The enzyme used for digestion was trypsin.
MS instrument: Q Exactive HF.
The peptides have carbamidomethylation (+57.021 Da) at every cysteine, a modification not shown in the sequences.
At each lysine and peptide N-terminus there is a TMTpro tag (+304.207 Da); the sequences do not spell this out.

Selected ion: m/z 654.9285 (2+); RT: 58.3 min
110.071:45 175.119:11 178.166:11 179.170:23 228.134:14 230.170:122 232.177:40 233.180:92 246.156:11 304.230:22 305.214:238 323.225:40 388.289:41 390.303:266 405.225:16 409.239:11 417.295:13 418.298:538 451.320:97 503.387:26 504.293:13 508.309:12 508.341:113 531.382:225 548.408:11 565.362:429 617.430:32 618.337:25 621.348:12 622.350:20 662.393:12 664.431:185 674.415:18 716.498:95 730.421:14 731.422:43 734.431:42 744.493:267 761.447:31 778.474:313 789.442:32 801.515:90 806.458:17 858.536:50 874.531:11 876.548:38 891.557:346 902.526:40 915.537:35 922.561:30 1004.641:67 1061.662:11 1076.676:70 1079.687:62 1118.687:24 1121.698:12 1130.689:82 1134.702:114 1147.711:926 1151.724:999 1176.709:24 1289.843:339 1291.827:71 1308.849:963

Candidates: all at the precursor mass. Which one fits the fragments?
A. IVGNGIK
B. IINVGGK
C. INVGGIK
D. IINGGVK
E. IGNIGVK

B, that is, IINVGGK. How many b and y ions match? 4 for A, 11 for B, 4 for C, 7 for D and 4 for E.

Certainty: very high
Matched peaks: 305.214 = intact tag, 390.303 = a1, 418.298 = b1, 451.320 = y1, 503.387 = a2, 508.341 = y2, 531.382 = b2, 565.362 = y3, 617.430 = a3, 664.431 = y4, 716.498 = a4, 744.493 = b4, 761.447 = y5-17, 778.474 = y5, 801.515 = b5, 858.536 = b6, 874.531 = y6-17, 891.557 = y6, 1308.849 = precursor